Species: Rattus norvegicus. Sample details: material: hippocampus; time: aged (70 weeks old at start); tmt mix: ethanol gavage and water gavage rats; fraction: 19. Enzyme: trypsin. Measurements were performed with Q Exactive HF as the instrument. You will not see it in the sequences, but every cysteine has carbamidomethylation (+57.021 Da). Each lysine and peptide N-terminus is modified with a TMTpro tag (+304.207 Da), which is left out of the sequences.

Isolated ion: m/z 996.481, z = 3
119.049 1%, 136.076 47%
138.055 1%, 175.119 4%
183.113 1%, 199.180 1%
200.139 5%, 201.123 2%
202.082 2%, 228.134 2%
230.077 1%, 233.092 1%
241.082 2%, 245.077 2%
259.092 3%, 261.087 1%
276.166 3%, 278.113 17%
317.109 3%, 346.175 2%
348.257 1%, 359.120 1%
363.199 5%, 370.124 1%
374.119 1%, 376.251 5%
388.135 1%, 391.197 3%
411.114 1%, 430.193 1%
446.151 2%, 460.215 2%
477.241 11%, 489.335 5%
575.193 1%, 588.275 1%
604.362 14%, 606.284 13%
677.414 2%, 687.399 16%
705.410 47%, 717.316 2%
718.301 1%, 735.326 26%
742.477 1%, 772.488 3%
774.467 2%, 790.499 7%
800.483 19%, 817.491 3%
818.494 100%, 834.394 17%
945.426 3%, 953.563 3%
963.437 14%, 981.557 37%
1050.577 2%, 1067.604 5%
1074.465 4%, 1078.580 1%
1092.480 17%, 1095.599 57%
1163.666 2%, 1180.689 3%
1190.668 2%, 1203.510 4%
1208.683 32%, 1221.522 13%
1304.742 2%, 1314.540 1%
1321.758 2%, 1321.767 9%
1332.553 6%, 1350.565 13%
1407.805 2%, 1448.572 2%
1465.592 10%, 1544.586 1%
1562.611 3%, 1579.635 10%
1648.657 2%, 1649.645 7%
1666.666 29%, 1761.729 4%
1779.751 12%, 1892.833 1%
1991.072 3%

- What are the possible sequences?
  ALDTLYNIISNDEEEEVEENSTR, 99%

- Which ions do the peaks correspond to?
  818.494 is b(5), 1095.599 is b(7), 705.410 is b(4), 136.076 is imm. Y, 981.557 is b(6), 1208.683 is b(8), 1666.666 is y(14), 735.326 is y(6), 800.483 is b(5)-18, 834.394 is y(7), 278.113 is YN internal, 1092.480 is y(9), 687.399 is b(4)-18, 963.437 is y(8), 604.362 is b(3), 1221.522 is y(10), 1350.565 is y(11), 606.284 is y(5), 1779.751 is y(15), 477.241 is y(4), 1579.635 is y(13), 1465.592 is y(12), 1321.767 is b(9), 1649.645 is y(14)-17, 790.499 is a(5), 1332.553 is y(11)-18, 376.251 is b(1), 363.199 is y(3), 489.335 is b(2), 200.139 is NI-28 internal, 1067.604 is a(7), 175.119 is y(1), 1761.729 is y(15)-18, 1203.510 is y(10)-18, 1074.465 is y(9)-18, 953.563 is a(6), 1562.611 is y(13)-17, 945.426 is y(8)-18, 391.197 is LYN internal, 259.092 is EE internal, 1180.689 is a(8), 276.166 is y(2), 317.109 is SND internal, 677.414 is a(4), 228.134 is NI internal, 241.082 is EE-18 internal, 346.175 is y(3)-17, 1648.657 is y(14)-18, 1448.572 is y(12)-17, 1304.742 is b(9)-17, 717.316 is y(6)-18, 446.151 is SNDE internal, 1190.668 is b(8)-18, 202.082 is SN internal, 460.215 is y(4)-17, 245.077 is DE internal, 201.123 is IS internal, 374.119 is DEE internal, 183.113 is IS-18 internal, 430.193 is ISND internal, 388.135 is EEE internal, 718.301 is y(6)-17, 370.124 is EEE-18 internal, 1078.580 is b(7)-17, 230.077 is ND internal, 359.120 is NDE internal, 348.257 is a(1), 588.275 is y(5)-18, 1892.833 is y(16)

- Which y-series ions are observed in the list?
  y1, y2, y3, y4, y5, y6, y7, y8, y9, y10, y11, y12, y13, y14, y15 and y16.

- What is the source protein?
  General vesicular transport factor p115 (Uso1, P41542), residues 82 to 104.

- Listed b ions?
  b1, b2, b3, b4, b5, b6, b7, b8 and b9.